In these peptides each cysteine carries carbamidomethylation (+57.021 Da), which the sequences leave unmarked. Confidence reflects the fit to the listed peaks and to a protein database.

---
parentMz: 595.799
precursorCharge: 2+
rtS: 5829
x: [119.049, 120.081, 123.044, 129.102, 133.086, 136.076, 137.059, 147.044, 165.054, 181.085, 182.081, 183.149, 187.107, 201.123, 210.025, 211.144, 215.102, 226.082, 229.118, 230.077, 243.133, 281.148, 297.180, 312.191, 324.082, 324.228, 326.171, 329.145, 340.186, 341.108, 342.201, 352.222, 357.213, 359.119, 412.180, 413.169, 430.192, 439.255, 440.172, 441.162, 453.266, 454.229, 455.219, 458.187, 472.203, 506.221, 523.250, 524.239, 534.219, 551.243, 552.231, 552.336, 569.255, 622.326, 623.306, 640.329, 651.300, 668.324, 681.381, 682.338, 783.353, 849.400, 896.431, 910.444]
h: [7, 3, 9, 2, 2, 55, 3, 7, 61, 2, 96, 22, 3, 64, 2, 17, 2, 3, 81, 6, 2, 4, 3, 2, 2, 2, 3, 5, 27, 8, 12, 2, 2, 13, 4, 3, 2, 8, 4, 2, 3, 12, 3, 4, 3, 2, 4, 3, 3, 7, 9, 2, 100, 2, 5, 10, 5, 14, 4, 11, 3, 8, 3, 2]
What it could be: {"DLLPIENDVY": "firm"}
Modifications: none
Monoisotopic mass: 1189.5867 Da
Share of listed intensity explained: 74%
Cleavages seen: 7 of 9
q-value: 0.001
Taxon: Homo sapiens
Order not fixed by the main ion series: D1-L2, N7-D8
Matched peaks:
mz,ion
182.08,y1
281.15,y2
849.40,y7
229.12,b2
342.20,b3
439.26,b4
552.34,b5
681.38,b6
910.44,b8
201.12,a2
183.15,internal LP-28
187.11,internal DV-28
211.14,internal LP
215.10,internal DV
230.08,internal ND
243.13,internal IE
324.23,internal LLP
329.15,internal NDV
340.19,internal PIE
341.11,internal END-18
359.12,internal END
454.23,internal PIEN
458.19,internal ENDV
472.20,internal IEND
569.26,internal PIEND
668.32,internal PIENDV
136.08,Y immonium

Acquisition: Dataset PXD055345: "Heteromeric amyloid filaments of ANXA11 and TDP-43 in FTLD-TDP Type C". The sample was taken from Homo sapiens. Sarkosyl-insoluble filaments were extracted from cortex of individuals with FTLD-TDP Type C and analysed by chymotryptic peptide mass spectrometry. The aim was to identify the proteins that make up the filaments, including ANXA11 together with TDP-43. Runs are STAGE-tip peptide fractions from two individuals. Recorded for this sample: material: prefrontal cortex, sarkosyl-insoluble filament extract; clinical group: FTLD-TDP type C; extract: sarkosyl-insoluble, chymotrypsin digest; fraction: 1. The sample was digested using chymotrypsin. Instrument used: Q Exactive Plus. Fragmentation used: HCD.